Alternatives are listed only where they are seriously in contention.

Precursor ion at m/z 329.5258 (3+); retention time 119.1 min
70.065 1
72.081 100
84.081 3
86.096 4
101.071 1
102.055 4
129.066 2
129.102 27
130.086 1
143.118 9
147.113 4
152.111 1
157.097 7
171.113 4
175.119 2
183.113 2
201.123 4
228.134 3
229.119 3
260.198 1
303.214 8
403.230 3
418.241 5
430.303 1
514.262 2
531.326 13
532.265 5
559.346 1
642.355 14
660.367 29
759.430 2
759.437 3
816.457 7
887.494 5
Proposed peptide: VAGVELDRK
Match confidence: high
Formula: C42H75N13O14; Calculated mass: 985.5556 Da; Mass error: -0.1 ppm; Intensity explained: 93%; Species: Helicobacter pylori
Assignments: 72.081 (imm. V), 84.081 (imm. K-NH3), 86.096 (imm. L/I), 101.071 (internal AG-CO), 102.055 (imm. E), 129.066 (internal AG), 129.102 (y1-H2O), 130.086 (y1-NH3), 143.118 (a2), 147.113 (y1), 152.111 (y2^2), 157.097 (internal GV), 171.113 (b2), 201.123 (internal VE-CO), 228.134 (b3), 229.119 (internal VE), 303.214 (y2), 418.241 (y3), 514.262 (internal ELDR), 531.326 (y4), 642.355 (y5-H2O), 660.367 (y5), 759.437 (y6), 816.457 (y7), 887.494 (y8)

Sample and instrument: Recorded for this sample: organism: Helicobacter pylori. Digestion of the proteins employed trypsin.